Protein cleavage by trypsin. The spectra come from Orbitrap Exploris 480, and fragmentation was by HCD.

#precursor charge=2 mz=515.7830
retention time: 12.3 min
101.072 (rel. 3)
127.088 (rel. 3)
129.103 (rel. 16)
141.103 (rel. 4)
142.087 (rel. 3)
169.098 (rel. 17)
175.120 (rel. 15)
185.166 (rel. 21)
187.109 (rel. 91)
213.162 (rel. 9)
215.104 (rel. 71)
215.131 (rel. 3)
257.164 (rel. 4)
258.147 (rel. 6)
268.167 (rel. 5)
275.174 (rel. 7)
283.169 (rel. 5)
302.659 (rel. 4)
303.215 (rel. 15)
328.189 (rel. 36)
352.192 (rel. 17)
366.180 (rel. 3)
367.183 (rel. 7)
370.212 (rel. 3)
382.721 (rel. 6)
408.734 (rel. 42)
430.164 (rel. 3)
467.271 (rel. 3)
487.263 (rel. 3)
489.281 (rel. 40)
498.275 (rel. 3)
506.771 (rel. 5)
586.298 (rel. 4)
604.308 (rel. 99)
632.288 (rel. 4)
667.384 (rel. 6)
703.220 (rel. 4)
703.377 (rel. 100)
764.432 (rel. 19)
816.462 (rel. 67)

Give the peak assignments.
y6 703.377
y5 604.308
a2 187.109
b2 215.104
y7 816.462
y7++ 408.734
y4 489.281
b3 328.189
VL-CO internal 185.166
y6++ 352.192
y2 303.215
y1 175.120
VL internal 213.162
EK internal 258.147
y5++ 302.659
y5-H2O 586.298

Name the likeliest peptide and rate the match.
DVLVN(deam)GEKR
Certainty: 0.99

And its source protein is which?
Uncharacterized protein (C3Y92_01315, A0A4P6HLI5, Solidesulfovibrio carbinolicus), residues 196 to 204.

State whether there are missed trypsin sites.
1: after K8.